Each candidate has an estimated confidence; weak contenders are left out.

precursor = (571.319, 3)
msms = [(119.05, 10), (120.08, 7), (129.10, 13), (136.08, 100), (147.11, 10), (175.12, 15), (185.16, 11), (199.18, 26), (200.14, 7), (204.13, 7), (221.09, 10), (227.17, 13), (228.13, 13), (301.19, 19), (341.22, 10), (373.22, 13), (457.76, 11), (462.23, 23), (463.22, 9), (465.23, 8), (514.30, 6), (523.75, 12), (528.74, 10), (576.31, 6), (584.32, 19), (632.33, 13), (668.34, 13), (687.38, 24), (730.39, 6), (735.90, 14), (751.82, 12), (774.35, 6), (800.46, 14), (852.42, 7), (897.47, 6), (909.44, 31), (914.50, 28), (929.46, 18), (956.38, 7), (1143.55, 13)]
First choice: LQSVRPTTVGPISSNR
Reliability: strong
Not ruled out: none
Formula: C72H126N24O24
Calculated monoisotopic mass: 1710.9377 Da
Cleavages seen: 5 of 15
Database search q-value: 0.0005
Species: Saccharomyces cerevisiae
Ion assignments:
* 175.12 = y1
* 301.19 = a3
* 463.22 = y4
* 576.31 = y5
* 730.39 = y7
* 735.90 = y14(2+)

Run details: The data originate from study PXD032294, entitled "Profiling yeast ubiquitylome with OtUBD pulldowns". The sample derives from Saccharomyces cerevisiae. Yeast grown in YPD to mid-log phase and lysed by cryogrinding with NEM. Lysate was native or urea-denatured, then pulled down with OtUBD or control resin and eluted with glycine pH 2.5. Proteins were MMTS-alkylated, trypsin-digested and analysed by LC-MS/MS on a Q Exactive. The sample: material: whole cell lysate, affinity pulldown eluate; medium: YPD; time: mid-exponential phase. Protein digestion was performed with trypsin. Run on Q Exactive.